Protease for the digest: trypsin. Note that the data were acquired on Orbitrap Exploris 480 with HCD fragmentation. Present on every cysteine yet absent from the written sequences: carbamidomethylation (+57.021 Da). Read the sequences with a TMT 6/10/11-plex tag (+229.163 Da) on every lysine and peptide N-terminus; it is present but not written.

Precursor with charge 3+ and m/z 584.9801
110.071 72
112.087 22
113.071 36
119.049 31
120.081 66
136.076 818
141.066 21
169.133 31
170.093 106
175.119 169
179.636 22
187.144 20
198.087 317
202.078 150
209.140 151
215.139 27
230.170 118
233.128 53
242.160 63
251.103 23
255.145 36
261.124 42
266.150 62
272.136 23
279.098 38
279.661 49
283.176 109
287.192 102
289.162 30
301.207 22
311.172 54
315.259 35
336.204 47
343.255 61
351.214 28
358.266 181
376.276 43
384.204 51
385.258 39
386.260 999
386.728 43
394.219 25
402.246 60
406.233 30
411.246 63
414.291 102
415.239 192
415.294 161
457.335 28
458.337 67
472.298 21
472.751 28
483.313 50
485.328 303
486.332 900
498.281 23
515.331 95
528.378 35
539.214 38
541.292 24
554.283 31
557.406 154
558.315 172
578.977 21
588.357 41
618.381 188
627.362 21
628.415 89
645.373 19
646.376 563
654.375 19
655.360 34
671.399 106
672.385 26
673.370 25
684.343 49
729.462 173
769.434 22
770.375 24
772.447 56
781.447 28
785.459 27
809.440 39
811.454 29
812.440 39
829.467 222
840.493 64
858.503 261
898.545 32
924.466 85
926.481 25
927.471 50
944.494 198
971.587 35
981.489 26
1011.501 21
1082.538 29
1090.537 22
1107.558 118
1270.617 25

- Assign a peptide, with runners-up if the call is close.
  GVPYYDGTIFHRV [0.99]

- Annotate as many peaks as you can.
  {"110.071": "immonium H", "112.087": "immonium R-17", "120.081": "immonium F", "136.076": "immonium Y", "187.144": "TI-28 internal", "215.139": "TI internal", "230.170": "whole tag", "233.128": "PY-28 internal", "251.103": "YD-28 internal", "261.124": "PY internal", "279.098": "YD internal", "279.661": "y4(2+)", "287.192": "b1", "336.204": "y5(2+)", "358.266": "a2", "386.260": "b2", "386.728": "y6(2+)", "394.219": "y3-17", "406.233": "y7-18(2+)", "411.246": "y3", "415.239": "y7(2+)", "472.751": "y8(2+)", "483.313": "b3", "539.214": "PYYD internal", "541.292": "y4-17", "554.283": "y9(2+)", "558.315": "y4", "578.977": "prec-18(3+)", "618.381": "a4", "646.376": "b4", "654.375": "y5-17", "671.399": "y5", "684.343": "y11(2+)", "772.447": "y6", "781.447": "a5", "809.440": "b5", "811.454": "y7-18", "812.440": "y7-17", "829.467": "y7", "924.466": "b6", "926.481": "y8-18", "927.471": "y8-17", "944.494": "y8", "981.489": "b7", "1082.538": "b8", "1090.537": "y9-17", "1107.558": "y9", "1270.617": "y10"}

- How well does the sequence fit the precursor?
  m/z (calc) = 584.9805; error = -0.8 ppm.